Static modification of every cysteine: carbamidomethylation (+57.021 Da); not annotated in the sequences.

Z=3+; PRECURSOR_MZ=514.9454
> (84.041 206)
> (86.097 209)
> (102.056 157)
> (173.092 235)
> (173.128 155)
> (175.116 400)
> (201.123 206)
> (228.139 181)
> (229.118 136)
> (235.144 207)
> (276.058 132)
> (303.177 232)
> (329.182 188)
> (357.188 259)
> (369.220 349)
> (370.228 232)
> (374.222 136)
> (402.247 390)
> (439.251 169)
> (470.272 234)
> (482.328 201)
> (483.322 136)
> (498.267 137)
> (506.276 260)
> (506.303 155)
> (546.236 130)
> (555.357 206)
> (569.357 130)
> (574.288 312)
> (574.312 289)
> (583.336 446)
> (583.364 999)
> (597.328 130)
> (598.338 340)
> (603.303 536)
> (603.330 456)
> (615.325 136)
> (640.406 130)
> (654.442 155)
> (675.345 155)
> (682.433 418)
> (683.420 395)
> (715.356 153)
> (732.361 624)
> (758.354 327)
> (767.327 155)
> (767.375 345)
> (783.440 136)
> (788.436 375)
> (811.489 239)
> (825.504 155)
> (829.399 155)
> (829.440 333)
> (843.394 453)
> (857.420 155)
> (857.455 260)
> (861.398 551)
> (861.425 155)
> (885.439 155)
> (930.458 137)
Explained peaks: y1 175.116, y2 303.177, y3 402.247, y5 603.330, y6 732.361, y7 861.398, b3 357.188, b4 470.272, b5 583.364, b6 682.433, y7-H2O 843.394, a5 555.357, Imm-L/I 86.097, Imm-E 102.056
First choice: AREILVEESNVQR (0.99)
Mods: none | Calculated mass: 1541.8162 Da | Precursor mass error: -1.2 ppm | Explained intensity: 36% | Source protein: Serine/threonine-protein phosphatase 4 catalytic subunit (PPP4C, P60510) | Residues: 32-44 | Observed mass: 1541.814 Da | Order not fixed by the main ion series: A1-E3, S9-N10

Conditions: Organism(s): Homo sapiens. Sample conditions: material: induced pluripotent stem cells; strain: 32R1-P32. Proteins were subjected to digestion with trypsin. Acquisition instrument: TripleTOF 5600.